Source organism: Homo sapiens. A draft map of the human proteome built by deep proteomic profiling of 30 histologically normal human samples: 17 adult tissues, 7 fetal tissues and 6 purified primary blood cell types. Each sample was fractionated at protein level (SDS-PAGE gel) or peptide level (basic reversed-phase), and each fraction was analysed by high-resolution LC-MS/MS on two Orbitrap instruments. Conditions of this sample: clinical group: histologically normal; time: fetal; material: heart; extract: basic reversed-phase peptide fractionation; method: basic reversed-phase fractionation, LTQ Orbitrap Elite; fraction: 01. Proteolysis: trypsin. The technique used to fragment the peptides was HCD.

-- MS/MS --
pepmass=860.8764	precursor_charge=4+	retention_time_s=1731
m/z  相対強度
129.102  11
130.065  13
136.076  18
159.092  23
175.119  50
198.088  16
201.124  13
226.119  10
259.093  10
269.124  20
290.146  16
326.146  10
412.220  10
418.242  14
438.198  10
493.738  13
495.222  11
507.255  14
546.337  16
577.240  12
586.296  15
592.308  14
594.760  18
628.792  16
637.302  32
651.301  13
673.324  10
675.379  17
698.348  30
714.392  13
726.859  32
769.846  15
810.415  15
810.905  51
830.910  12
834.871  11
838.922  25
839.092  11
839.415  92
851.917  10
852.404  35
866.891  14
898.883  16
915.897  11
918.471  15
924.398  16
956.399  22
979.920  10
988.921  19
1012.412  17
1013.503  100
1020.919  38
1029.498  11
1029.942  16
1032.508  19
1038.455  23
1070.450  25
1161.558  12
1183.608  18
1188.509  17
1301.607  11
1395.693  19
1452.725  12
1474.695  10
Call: WTHDKYQGDGIVEDEEETM[Oxidation]ENNEEKKDR (almost certain)
Matched intensity: 37%; Protein's organism: Homo sapiens
Ions assigned: 175.119 -> y1 | 290.146 -> y2 | 418.242 -> y3 | 546.337 -> y4 | 675.379 -> y5 | 918.471 -> y7 | 1032.508 -> y8 | 1161.558 -> y9 | 769.846 -> y12++ | 898.883 -> y14++ | 956.399 -> y15++ | 1020.919 -> y16++ | 1070.450 -> y17++ | 1188.509 -> b10 | 594.760 -> b10++ | 1301.607 -> b11 | 651.301 -> b11++ | 866.891 -> y14-CH4SO++ | 924.398 -> y15-CH4SO++ | 988.921 -> y16-CH4SO++ | 1012.412 -> y16-NH3++ | 1038.455 -> y17-CH4SO++ | 326.146 -> b5-NH3++ | 136.076 -> imm Y | 159.092 -> imm W